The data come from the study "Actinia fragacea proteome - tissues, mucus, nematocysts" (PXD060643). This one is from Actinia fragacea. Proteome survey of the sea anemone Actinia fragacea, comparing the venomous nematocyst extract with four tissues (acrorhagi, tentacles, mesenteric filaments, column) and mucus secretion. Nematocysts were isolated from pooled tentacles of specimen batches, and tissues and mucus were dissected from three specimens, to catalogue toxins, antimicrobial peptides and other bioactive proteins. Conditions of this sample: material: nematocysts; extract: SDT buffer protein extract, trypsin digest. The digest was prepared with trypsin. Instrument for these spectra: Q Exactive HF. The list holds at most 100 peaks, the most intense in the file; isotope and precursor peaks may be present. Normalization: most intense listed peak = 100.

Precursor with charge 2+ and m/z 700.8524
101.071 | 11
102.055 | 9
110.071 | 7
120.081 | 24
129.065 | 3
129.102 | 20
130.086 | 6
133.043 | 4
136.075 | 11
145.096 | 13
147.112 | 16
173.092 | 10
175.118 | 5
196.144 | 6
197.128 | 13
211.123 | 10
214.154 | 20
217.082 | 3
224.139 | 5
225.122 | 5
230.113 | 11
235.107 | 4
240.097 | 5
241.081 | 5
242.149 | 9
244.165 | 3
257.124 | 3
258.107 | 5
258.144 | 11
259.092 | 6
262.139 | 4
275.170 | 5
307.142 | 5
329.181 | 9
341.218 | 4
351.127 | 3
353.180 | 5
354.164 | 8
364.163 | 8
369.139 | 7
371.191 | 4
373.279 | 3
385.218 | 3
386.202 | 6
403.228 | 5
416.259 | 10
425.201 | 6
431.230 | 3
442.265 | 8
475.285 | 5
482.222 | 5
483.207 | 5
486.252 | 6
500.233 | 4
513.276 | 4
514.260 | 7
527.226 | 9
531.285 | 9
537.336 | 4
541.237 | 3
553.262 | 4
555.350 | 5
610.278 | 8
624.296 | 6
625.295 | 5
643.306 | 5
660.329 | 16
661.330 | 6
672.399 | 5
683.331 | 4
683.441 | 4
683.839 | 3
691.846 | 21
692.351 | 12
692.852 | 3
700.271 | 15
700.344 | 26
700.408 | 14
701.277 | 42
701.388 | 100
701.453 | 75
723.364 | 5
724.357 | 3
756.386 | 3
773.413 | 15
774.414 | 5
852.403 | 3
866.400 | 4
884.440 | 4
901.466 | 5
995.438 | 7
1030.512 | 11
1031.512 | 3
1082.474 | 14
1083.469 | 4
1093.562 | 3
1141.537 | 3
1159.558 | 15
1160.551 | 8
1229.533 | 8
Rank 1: QLEEQIEQQQK (prob. 0.99)
PTMs: none
Calculated mass: 1399.6943 Da
Bonds covered: 9 of 10
Precursor neutral mass: 1399.690 Da
Residues whose order the peaks leave open: Q1-L2
Interpreted peaks: [(147.112, "y1"), (275.170, "y2"), (403.228, "y3"), (531.285, "y4"), (660.329, "y5"), (773.413, "y6"), (901.466, "y7"), (1030.512, "y8"), (1159.558, "y9"), (242.149, "b2"), (371.191, "b3"), (500.233, "b4"), (129.102, "y1-H2O"), (130.086, "y1-NH3"), (258.144, "y2-NH3"), (385.218, "y3-H2O"), (386.202, "y3-NH3"), (513.276, "y4-H2O"), (514.260, "y4-NH3"), (643.306, "y5-NH3"), (756.386, "y6-NH3"), (884.440, "y7-NH3"), (1141.537, "y9-H2O"), (224.139, "b2-H2O"), (225.122, "b2-NH3"), (353.180, "b3-H2O"), (354.164, "b3-NH3"), (482.222, "b4-H2O"), (483.207, "b4-NH3"), (610.278, "b5-H2O"), (723.364, "b6-H2O"), (852.403, "b7-H2O"), (101.071, "a1"), (214.154, "a2"), (691.846, "precursor-H2O++"), (230.113, "EQ-CO internal"), (240.097, "EQ-H2O internal"), (241.081, "EE-H2O internal"), (257.124, "QQ internal"), (258.107, "EQ internal"), (259.092, "EE internal"), (102.055, "imm(E)"), (661.330, "y5 13C"), (692.351, "precursor-H2O++ 13C"), (692.852, "precursor-H2O++ 13C2"), (774.414, "y6 13C"), (1031.512, "y8 13C")]